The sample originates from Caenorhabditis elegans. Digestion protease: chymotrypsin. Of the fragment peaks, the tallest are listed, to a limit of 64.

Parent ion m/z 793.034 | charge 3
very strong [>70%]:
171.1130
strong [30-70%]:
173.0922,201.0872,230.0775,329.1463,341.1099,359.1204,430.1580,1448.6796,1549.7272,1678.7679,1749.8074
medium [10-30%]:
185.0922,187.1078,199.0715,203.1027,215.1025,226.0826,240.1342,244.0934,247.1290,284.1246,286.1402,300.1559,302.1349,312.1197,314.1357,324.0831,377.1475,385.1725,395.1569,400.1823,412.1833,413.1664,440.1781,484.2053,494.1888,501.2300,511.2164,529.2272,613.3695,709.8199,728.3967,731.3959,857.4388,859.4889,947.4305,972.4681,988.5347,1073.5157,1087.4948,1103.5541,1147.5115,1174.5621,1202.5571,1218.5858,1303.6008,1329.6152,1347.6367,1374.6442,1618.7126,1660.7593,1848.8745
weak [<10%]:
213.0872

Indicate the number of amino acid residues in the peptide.
Length: 21 residues.

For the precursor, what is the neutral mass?
A neutral mass of 2376.080 Da follows from (m/z − 1.00728) × 3.

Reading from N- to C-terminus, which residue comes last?
Leucine or isoleucine (L/I)

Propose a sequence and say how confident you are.
- VAENDVAETTEDDEKKNIEDL	99%

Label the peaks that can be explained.
b2: 171.1130
y2: 247.1290
internal AET-H2O: 284.1246
internal DVA: 286.1402
b3: 300.1559
internal AET: 302.1349
internal NDV: 329.1463
internal END-H2O: 341.1099
internal END: 359.1204
internal NDVA: 400.1823
internal AEND: 430.1580
a5: 501.2300
b5-H2O: 511.2164
b5: 529.2272
y6: 731.3959
y7: 859.4889
y8: 988.5347
y9: 1103.5541
y10: 1218.5858
y11-H2O: 1329.6152
y11: 1347.6367
y12: 1448.6796
y13: 1549.7272
y14-H2O: 1660.7593
y14: 1678.7679
y15: 1749.8074
y16: 1848.8745